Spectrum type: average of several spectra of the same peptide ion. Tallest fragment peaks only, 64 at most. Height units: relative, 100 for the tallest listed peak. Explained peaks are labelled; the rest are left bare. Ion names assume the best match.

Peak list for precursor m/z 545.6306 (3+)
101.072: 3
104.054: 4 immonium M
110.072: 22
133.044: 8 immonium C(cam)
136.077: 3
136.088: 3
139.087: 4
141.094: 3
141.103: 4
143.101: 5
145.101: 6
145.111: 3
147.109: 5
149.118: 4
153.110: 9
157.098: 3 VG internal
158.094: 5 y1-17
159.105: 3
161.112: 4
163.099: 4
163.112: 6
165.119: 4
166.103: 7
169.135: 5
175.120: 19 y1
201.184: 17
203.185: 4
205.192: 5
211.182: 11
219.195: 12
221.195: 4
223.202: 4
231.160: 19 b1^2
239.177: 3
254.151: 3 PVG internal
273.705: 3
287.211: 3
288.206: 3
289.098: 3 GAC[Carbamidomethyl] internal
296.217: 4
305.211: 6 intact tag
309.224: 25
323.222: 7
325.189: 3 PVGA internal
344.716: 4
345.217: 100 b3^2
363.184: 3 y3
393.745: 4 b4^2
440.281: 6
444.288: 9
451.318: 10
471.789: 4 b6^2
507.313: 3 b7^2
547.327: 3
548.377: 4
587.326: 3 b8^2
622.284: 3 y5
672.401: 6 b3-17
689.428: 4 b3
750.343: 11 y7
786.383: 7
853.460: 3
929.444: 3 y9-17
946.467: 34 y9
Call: [iTRAQ8plex]-RIDPVGAC[Carbamidomethyl]VGMR (99%)
Modified residues: an iTRAQ 8-plex tag on the N-terminus and carbamidomethylation on C8; Elemental formula: C61[13C]7H119N22[15N]O19S2; Calculated monoisotopic mass: 1633.8699 Da; Bond coverage: 9 of 11; Protein: Transcription termination/antitermination protein NusA (nusA, P0AFF6); Protein positions: 244-255; Organism: Escherichia coli

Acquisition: The sample analysed here came from Escherichia coli. Frag. method: HCD.